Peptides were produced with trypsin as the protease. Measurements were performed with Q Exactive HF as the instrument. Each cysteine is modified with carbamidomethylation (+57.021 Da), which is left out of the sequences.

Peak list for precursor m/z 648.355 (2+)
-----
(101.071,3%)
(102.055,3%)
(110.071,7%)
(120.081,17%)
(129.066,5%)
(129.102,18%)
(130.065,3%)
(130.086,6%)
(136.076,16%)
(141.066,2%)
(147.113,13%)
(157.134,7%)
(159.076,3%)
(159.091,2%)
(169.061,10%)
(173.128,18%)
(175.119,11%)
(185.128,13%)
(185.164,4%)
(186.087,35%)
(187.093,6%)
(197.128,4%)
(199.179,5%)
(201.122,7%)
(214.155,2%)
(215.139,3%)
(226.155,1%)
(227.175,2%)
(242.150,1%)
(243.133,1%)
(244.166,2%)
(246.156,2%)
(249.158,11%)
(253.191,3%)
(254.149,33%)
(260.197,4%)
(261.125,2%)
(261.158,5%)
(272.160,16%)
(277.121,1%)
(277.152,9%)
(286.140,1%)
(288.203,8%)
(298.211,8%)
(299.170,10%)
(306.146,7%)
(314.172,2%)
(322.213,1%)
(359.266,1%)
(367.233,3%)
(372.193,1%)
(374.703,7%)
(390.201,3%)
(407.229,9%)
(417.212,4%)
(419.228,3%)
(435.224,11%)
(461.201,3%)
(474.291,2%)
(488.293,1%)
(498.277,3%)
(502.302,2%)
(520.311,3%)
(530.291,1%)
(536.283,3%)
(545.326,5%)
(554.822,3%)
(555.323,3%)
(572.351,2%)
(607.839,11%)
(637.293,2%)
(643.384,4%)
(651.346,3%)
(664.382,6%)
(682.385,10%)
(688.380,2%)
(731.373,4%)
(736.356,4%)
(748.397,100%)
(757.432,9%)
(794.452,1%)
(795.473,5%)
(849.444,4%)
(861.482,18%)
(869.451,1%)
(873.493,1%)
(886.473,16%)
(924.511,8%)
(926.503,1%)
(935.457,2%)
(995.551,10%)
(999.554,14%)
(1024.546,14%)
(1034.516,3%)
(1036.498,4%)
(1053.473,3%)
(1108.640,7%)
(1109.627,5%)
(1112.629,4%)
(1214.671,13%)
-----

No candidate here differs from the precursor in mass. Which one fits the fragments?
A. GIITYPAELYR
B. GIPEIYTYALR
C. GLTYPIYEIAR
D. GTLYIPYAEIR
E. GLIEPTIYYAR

Best fit: D
The counts of b and y ions that match are 4 for A, 2 for B, 7 for C, 10 for D and 2 for E.

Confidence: almost certain
Peak assignments: imm(E) 102.055, imm(Y) 136.076, b(2)-H2O 141.066, b(2) 159.076, y(1) 175.119, a(3) 244.166, b(3)-H2O 254.149, b(3) 272.160, y(2) 288.203, int AEI 314.172, y(6)++ 374.703, a(4) 407.229, b(4)-H2O 417.212, b(4) 435.224, int PYAE 461.201, y(5) 651.346, y(6)-NH3 731.373, y(6) 748.397, y(7) 861.482, y(8) 1024.546